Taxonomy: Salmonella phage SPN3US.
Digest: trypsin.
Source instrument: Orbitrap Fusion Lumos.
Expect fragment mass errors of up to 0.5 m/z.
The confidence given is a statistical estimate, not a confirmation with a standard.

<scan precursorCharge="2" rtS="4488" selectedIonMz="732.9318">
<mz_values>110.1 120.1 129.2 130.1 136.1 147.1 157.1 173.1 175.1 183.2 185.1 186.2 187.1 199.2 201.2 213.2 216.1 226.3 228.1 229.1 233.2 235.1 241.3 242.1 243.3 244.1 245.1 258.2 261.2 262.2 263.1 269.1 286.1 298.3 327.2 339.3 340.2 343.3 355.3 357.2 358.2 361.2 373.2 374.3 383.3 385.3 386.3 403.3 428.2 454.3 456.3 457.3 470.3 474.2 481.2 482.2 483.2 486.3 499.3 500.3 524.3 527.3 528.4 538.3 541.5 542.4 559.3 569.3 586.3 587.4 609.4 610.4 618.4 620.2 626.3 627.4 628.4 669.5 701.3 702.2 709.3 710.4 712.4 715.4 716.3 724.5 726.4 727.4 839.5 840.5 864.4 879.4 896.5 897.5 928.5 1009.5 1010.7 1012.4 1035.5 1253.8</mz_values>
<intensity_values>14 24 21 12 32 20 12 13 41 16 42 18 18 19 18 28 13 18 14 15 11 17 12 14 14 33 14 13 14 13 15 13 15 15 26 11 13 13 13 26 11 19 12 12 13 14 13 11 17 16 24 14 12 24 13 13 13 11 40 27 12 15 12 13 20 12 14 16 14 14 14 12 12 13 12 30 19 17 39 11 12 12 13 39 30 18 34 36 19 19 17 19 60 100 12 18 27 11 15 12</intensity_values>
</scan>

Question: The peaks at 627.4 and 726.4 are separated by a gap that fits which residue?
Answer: The gap equals 99.0 and corresponds to valine (V), which has a residue mass of 99.1.

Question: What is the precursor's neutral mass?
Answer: A neutral mass of 1463.849 Da follows from (m/z − 1.00728) × 2.

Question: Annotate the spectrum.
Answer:
m/z 175.1: y1+ +R
m/z 499.3: y4+ +PLN
m/z 627.4: y5+ +Q
m/z 726.4: y6+ +V
m/z 839.5: y7+ +I
m/z 896.5: y8+ +G
m/z 1009.5: y9+ +L
m/z 213.2: b2+ +VL
m/z 327.2: b3+ +N
m/z 456.3: b4+ +E
m/z 569.3: b5+ +L
m/z 626.3: b6+ +G
m/z 157.1: y1-H2O+
m/z 185.1: a2+
m/z 428.2: a4+
m/z 609.4: y5-H2O+ or b6-NH3+

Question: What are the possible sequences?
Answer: VLNELGIVQPLNR
Match confidence: almost certain, 99%